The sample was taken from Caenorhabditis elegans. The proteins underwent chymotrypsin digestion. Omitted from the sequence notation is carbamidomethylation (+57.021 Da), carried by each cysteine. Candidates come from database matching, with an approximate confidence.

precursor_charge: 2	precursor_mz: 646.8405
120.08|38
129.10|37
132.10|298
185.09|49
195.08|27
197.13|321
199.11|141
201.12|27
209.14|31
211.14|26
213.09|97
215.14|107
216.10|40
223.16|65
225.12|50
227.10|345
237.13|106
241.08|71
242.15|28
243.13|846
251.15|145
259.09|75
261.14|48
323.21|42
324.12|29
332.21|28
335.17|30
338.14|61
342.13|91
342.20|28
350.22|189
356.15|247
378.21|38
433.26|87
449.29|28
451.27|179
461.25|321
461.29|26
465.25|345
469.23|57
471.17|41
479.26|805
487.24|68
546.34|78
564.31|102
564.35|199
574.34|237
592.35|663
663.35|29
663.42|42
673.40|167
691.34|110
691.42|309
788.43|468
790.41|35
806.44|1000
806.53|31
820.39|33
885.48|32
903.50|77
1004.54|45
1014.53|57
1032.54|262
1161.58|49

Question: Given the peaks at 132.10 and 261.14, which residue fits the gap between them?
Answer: The interval measures 129.04 and matches glutamate (E), residue mass 129.04.

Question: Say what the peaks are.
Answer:
* 132.10 = y1 +L
* 261.14 = y2 +E
* 487.24 = y4 +PE
* 243.13 = b2 +EI
* 342.20 = b3 +V
* 479.26 = b4 +H
* 592.35 = b5 +I
* 691.42 = b6 +V
* 806.44 = b7 +D
* 903.50 = b8 +P
* 1032.54 = b9 +E
* 1161.58 = b10 +E
* 469.23 = y4-H2O
* 225.12 = b2-H2O
* 461.25 = b4-H2O
* 574.34 = b5-H2O
* 673.40 = b6-H2O
* 788.43 = b7-H2O
* 885.48 = b8-H2O
* 1014.53 = b9-H2O
* 215.14 = a2
* 451.27 = a4
* 564.35 = a5
* 663.42 = a6
* 1004.54 = a9
* 185.09 = internal DP-CO
* 199.11 = internal PE-CO
* 209.14 = internal VH-CO
* 213.09 = internal DP
* 223.16 = internal HI-CO
* 227.10 = internal PE
* 237.13 = internal VH
* 241.08 = internal EE-H2O
* 251.15 = internal HI
* 259.09 = internal EE
* 324.12 = internal DPE-H2O
* 338.14 = internal PEE-H2O
* 342.13 = internal DPE
* 350.22 = internal IVH
* 356.15 = internal PEE
* 449.29 = internal VHIV
* 465.25 = internal HIVD
* 471.17 = internal DPEE

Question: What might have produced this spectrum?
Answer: EIVHIVDPEEL, probability 99%

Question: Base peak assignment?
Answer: m/z 806.44 = b7; the first 7 residues (EIVHIVD), charge 1+.